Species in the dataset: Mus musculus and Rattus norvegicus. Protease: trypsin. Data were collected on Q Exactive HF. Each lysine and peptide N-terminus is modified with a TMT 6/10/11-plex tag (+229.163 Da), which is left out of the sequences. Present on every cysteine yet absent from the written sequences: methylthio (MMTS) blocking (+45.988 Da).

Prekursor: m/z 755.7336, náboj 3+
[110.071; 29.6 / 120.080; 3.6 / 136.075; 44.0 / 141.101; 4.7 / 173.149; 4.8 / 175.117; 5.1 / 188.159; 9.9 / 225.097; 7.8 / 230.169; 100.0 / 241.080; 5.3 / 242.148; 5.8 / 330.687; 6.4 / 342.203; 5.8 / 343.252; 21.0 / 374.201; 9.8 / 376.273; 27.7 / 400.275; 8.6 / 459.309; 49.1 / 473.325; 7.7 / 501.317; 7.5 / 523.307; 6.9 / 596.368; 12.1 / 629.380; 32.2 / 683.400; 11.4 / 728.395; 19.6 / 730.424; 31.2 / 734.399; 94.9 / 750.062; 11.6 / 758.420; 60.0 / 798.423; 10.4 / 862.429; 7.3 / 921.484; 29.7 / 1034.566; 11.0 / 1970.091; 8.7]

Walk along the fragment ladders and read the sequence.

From precursor m/z 755.7336 and charge 3+, the neutral mass comes to 2264.179 Da.

y ladder, read from the C-terminal end, beginning with water plus a proton (19.018):
y1 376.273: +357.255 = K(+229.16)
y2 523.307: +147.034 = M(+15.99)
y 862.429: +339.122 = a gap of unknown composition
Delta (MH+ - last y): 1402.76 = a gap of unknown composition

b ions, from the N-terminus, starting at a proton (1.007):
b1 343.252: +342.245 = L/I with the terminal +229.16
b2 400.275: +57.023 = G
b3 501.317: +101.042 = T
b4 629.380: +128.063 = Q
b5 758.420: +129.040 = E
b6 921.484: +163.064 = Y
b7 1034.566: +113.082 = L/I

Between the cleavages of b 1034.566 and y 862.429, by the precursor mass: 369.20 = a gap of unknown composition

From these steps alone: LGTQEYL{369.20}{339.122}M(+15.99)K. L = Leu or Ile.

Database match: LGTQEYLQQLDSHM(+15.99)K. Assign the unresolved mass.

Gap 369.20 -> QQL (369.201)
Gap 339.122 -> DSH (339.118)
The whole peptide comes to 2264.188 Da, against 2264.179 measured.

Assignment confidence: 0.99
Annotation: 110.071 = imm. H, 136.075 = imm. Y, 225.097 = internal SH, 230.169 = cleaved tag, 242.148 = internal LQ, 330.687 = y3++, 342.203 = y4-CH4SO++, 343.252 = b1, 374.201 = y4++, 376.273 = y1, 400.275 = b2, 459.309 = y2-CH4SO, 473.325 = a3, 501.317 = b3, 523.307 = y2, 596.368 = y3-CH4SO, 629.380 = b4, 683.400 = y4-CH4SO, 730.424 = a5, 734.399 = precursor-CH4SO+++, 750.062 = precursor-NH3+++, 758.420 = b5, 798.423 = y5-CH4SO, 862.429 = y5, 921.484 = b6, 1034.566 = b7